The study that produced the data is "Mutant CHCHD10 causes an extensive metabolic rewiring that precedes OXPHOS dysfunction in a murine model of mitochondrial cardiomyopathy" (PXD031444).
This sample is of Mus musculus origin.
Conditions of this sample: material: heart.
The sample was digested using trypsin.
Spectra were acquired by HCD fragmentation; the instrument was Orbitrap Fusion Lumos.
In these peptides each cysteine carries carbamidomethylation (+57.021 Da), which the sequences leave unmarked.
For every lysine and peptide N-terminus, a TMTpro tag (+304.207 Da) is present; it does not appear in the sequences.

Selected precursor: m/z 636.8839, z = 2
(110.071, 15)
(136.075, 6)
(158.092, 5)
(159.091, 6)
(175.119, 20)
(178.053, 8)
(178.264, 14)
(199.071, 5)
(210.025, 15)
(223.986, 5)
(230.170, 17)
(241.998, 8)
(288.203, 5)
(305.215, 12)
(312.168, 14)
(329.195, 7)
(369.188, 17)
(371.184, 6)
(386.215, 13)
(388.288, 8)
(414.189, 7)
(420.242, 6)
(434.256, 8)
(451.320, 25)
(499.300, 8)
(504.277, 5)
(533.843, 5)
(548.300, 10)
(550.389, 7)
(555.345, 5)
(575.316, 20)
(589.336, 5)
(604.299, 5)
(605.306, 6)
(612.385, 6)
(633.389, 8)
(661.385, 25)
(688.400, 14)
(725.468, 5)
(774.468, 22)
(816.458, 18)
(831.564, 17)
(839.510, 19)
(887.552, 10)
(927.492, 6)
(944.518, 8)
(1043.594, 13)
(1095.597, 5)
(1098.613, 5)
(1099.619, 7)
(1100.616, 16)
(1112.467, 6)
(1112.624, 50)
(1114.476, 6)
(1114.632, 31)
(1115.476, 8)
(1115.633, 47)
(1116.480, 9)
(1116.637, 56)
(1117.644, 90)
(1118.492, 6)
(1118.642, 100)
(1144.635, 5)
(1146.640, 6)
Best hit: ENIILGPGR
Match confidence: 0.65
Could also be: ENILLGPGR (prob. 0.35)
I/L variants: identical fragment masses.
Peak identities for the leading candidate:
(110.071, 15) <n/a>
(136.075, 6) <n/a>
(158.092, 5) <y1-NH3>
(159.091, 6) <n/a>
(175.119, 20) <y1>
(178.053, 8) <n/a>
(178.264, 14) <n/a>
(199.071, 5) <n/a>
(210.025, 15) <n/a>
(223.986, 5) <n/a>
(230.170, 17) <n/a>
(241.998, 8) <n/a>
(288.203, 5) <n/a>
(305.215, 12) <whole tag>
(312.168, 14) <y3-NH3>
(329.195, 7) <y3>
(369.188, 17) <y4-NH3>
(371.184, 6) <n/a>
(386.215, 13) <y4>
(388.288, 8) <n/a>
(414.189, 7) <n/a>
(420.242, 6) <n/a>
(434.256, 8) <b1>
(451.320, 25) <n/a>
(499.300, 8) <y5>
(504.277, 5) <n/a>
(533.843, 5) <n/a>
(548.300, 10) <b2>
(550.389, 7) <n/a>
(555.345, 5) <n/a>
(575.316, 20) <n/a>
(589.336, 5) <n/a>
(604.299, 5) <n/a>
(605.306, 6) <n/a>
(612.385, 6) <y6>
(633.389, 8) <a3>
(661.385, 25) <b3>
(688.400, 14) <n/a>
(725.468, 5) <y7>
(774.468, 22) <b4>
(816.458, 18) <n/a>
(831.564, 17) <n/a>
(839.510, 19) <y8>
(887.552, 10) <b5>
(927.492, 6) <n/a>
(944.518, 8) <n/a>
(1043.594, 13) <n/a>
(1095.597, 5) <n/a>
(1098.613, 5) <n/a>
(1099.619, 7) <n/a>
(1100.616, 16) <n/a>
(1112.467, 6) <n/a>
(1112.624, 50) <n/a>
(1114.476, 6) <n/a>
(1114.632, 31) <n/a>
(1115.476, 8) <n/a>
(1115.633, 47) <n/a>
(1116.480, 9) <n/a>
(1116.637, 56) <n/a>
(1117.644, 90) <n/a>
(1118.492, 6) <n/a>
(1118.642, 100) <n/a>
(1144.635, 5) <n/a>
(1146.640, 6) <n/a>